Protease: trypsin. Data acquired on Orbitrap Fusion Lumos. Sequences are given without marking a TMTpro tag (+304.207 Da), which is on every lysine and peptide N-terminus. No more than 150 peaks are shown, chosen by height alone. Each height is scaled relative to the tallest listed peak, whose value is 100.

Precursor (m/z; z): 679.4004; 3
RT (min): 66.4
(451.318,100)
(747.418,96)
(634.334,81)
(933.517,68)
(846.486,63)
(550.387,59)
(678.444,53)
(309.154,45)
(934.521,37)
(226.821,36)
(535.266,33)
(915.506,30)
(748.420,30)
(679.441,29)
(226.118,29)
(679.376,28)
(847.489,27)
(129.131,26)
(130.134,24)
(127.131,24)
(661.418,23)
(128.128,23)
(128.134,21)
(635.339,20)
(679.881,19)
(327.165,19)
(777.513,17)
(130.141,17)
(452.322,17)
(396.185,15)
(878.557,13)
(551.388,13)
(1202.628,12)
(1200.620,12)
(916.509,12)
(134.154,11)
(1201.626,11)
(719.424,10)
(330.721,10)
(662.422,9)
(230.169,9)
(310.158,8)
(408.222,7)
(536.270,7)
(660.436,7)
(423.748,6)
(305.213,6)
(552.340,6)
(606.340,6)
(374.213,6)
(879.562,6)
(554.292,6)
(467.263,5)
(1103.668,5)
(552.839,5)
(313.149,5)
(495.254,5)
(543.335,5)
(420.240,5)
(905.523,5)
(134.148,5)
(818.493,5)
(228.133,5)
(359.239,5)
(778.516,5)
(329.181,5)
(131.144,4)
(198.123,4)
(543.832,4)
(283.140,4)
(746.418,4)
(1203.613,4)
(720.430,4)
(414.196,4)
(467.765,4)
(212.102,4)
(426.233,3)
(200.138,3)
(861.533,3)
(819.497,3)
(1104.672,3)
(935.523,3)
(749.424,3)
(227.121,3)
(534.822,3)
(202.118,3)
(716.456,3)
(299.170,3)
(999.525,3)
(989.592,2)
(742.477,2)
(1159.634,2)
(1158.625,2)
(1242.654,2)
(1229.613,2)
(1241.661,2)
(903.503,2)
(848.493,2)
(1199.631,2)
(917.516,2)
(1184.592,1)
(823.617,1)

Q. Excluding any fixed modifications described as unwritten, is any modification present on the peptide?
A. No, none to report.

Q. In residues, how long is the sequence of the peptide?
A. 13 residues long.

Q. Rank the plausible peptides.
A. DDVIVSPQTVQVK
How sure: very strong

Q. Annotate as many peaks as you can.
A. 127.131 reporter; 128.128 reporter; 128.134 reporter; 129.131 reporter; 130.134 reporter; 130.141 reporter; 131.144 reporter; 134.148 reporter; 134.154 reporter; 198.123 int(PQ-CO); 200.138 int(VQ-CO); 226.118 int(PQ); 227.121 int(PQ) M+1; 228.133 int(VQ); 305.213 intact tag; 309.154 int(PQT-H2O); 310.158 int(PQT-H2O) M+1; 313.149 int(SPQ); 327.165 int(PQT); 329.181 int(QTV); 414.196 int(SPQT); 420.240 b1; 426.233 int(PQTV); 451.318 y1; 452.322 y1 M+1; 535.266 b2; 536.270 b2 M+1; 543.335 y7-H2O^2; 543.832 y7-H2O^2 M+1; 550.387 y2; 551.388 y2 M+1; 552.340 y7^2; 552.839 y7^2 M+1; 554.292 int(PQTVQ); 606.340 a3; 634.334 b3; 635.339 b3 M+1; 660.436 y3-H2O; 661.418 y3-NH3; 662.422 y3-NH3 M+1; 719.424 a4; 720.430 a4 M+1; 747.418 b4; 748.420 b4 M+1; 749.424 b4 M+2; 777.513 y4; 778.516 y4 M+1; 818.493 a5; 819.497 a5 M+1; 846.486 b5; 847.489 b5 M+1; 848.493 b5 M+2; 861.533 y5-NH3; 878.557 y5; 879.562 y5 M+1; 905.523 a6; 915.506 b6-H2O; 916.509 b6-H2O M+1; 917.516 b6-H2O M+2; 933.517 b6; 934.521 b6 M+1; 935.523 b6 M+2; 989.592 y6-NH3; 1103.668 y7; 1104.672 y7 M+1; 1158.625 b8; 1159.634 b8 M+1; 1241.661 b9-H2O; 1242.654 b9-NH3

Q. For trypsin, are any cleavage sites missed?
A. No, none.

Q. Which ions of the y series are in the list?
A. y1, y2, y4, y5 and y7.